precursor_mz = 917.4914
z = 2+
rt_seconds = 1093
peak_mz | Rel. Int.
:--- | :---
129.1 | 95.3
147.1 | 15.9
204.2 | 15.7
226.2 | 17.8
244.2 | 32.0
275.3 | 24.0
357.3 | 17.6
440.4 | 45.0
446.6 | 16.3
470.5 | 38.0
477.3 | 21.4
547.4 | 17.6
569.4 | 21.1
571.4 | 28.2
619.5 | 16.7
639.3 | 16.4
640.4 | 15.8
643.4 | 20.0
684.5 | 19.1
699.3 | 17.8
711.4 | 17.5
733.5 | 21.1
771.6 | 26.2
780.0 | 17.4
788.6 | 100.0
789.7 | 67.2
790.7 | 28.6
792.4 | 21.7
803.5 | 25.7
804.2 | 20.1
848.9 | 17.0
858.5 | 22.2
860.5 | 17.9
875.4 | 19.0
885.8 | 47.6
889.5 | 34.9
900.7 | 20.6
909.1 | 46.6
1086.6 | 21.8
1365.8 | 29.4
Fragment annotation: 147.1 -> y1 +K, 275.3 -> y2 +K, 477.3 -> y4 +SD, 619.5 -> y6 +AA, 733.5 -> y8 +GG, 889.5 -> y10 +GV, 803.5 -> y16++, 357.3 -> b3 +IDK, 470.5 -> b4 +I, 571.4 -> b5 +T, 684.5 -> b6 +L, 129.1 -> y1-H2O
Best match: IDKITLNM[Oxidation]GVGGAASDKK
Match confidence: near certain
Other candidates: none found
Modifications: oxidation on M8; Chemical formula: C77H136N22O27S; Theoretical neutral mass: 1832.9666 Da; Intensity explained: 32%; Neutral mass: 1832.968 Da

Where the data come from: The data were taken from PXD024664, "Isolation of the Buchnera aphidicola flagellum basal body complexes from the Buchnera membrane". Sample: Buchnera aphidicola str. APS (Acyrthosiphon pisum). Recorded for this sample: strain: APS (symbiont of Acyrthosiphon pisum); material: Buchnera cells isolated from pea aphids; host: Acyrthosiphon pisum line LSR1, 4th instar. Proteolysis was carried out with trypsin. The instrument in this experiment was Orbitrap Fusion. MS2 resolution: low (0.5 m/z tolerance).